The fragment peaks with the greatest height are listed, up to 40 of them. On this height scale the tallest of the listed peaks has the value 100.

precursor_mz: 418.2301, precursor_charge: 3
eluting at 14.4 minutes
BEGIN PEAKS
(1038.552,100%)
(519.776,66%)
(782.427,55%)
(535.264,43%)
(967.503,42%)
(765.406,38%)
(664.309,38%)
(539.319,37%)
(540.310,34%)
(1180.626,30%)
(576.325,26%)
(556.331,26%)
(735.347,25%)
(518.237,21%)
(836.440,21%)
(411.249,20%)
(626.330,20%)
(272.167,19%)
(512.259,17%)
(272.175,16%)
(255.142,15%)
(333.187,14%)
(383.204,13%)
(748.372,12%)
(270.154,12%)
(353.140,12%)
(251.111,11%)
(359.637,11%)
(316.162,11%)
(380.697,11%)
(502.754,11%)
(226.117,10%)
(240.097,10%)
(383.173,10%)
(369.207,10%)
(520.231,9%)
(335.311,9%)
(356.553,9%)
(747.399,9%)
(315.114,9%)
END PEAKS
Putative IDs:
1) TLAGQPEQRPR: 0.99
Chemical formula: C52H89N19O17
Calculated mass: 1251.6684 Da
Bond coverage: 6 of 10
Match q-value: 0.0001
Neutral mass: 1251.668 Da
Order not fixed by the main ion series: G4-Q5, P6-E7, Q8-R9, P10-R11
Peak labels: 226.117 -> internal QP | 255.142 -> y2-NH3 | 270.154 -> y4-NH3^2+ | 272.175 -> y2 | 383.204 -> y6-NH3^2+ | 411.249 -> y3-NH3 | 519.776 -> y9^2+ | 556.331 -> y4 | 576.325 -> y10^2+ | 765.406 -> y6-NH3 | 782.427 -> y6 | 967.503 -> y8 | 1038.552 -> y9
Probably co-isolated: VAEAMGTR/2 at m/z 417.71, with 333.187 -> y3 | 535.264 -> y5 | 664.309 -> y6 | 735.347 -> y7

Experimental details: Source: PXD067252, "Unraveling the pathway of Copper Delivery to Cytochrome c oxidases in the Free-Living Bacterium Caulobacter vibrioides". This sample is of Caulobacter vibrioides NA1000 origin. Proteins were digested with trypsin. Recorded on timsTOF Pro.